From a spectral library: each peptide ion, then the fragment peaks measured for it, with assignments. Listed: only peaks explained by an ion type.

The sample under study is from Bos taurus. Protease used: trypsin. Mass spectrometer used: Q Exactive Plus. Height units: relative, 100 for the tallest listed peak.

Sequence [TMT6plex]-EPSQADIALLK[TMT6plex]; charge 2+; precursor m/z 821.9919
101.071 ... 3 [immonium Q]
216.099 ... 3 [internal-SQ]
230.170 ... 100 [whole tag]
295.141 ... 3 [internal-PSQ-H2O]
300.156 ... 3 [internal-ADI]
313.151 ... 4 [internal-PSQ]
331.217 ... 34 [a1]
359.212 ... 64 [b1]
376.275 ... 45 [y1]
384.189 ... 3 [internal-PSQA]
402.162 ... 2 [internal-SQAD]
456.264 ... 3 [b2]
489.359 ... 21 [y2]
499.214 ... 14 [internal-PSQAD]
602.444 ... 17 [y3]
612.299 ... 3 [internal-PSQADI]
643.363 ... 4 [a4]
671.348 ... 6 [b4]
673.480 ... 19 [y4]
786.564 ... 17 [y5]
813.483 ... 3 [prec-NH3^2]
857.418 ... 32 [b6]
901.593 ... 6 [y6]
970.505 ... 9 [b7]
972.635 ... 5 [y7]
1041.538 ... 12 [b8]
1154.622 ... 9 [b9]
1187.707 ... 2 [y9]
1267.716 ... 8 [b10]
1284.772 ... 25 [y10]
Confidence in the match: 0.99